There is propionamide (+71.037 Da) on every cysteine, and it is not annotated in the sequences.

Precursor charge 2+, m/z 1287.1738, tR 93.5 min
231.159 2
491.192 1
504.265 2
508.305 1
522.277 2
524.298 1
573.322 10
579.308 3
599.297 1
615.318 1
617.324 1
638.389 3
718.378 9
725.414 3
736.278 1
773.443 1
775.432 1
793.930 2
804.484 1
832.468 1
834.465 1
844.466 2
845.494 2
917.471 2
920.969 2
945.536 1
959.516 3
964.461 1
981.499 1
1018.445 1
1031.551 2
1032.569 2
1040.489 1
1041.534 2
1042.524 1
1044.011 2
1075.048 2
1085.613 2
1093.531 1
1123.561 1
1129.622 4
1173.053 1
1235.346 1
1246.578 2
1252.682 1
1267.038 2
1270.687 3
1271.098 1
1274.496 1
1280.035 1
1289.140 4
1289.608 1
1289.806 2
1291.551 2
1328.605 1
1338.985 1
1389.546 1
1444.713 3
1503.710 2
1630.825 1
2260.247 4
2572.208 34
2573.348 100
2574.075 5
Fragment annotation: 573.322: y5; 773.443: y7 +TV; 844.466: y8 +A; 945.536: y9 +T; 1270.687: y12 +PDI; 1444.713: y13 +C; 638.389: b7; 725.414: b8 +S; 959.516: b10 +AY; 1129.622: b12 +AV; 1252.682: y12-H2O; 2573.348: prec
Ranked matches:
1. APGSLVISAYAVCPDITATVTPDLK, probability 90%
Molecular formula: C115H189N27O37S
Monoisotopic mass: 2572.3458 Da
Backbone bonds with an ion: 9 of 24
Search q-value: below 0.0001
Protein: Phosphoribosylformylglycinamidine synthase (PFAS, O15067)
Location: 819-843
Species: Homo sapiens
Order not fixed by the main ion series: A1-I7, A9-Y10, A11-V12, P14-I16, T19-V20, T21-K25

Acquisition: Sample origin: Homo sapiens. Conditions of this sample: material: cerebral cortex; clinical group: chronic traumatic encephalopathy; extract: sarkosyl-insoluble fraction. Protease used: trypsin. Instrument = timsTOF Pro.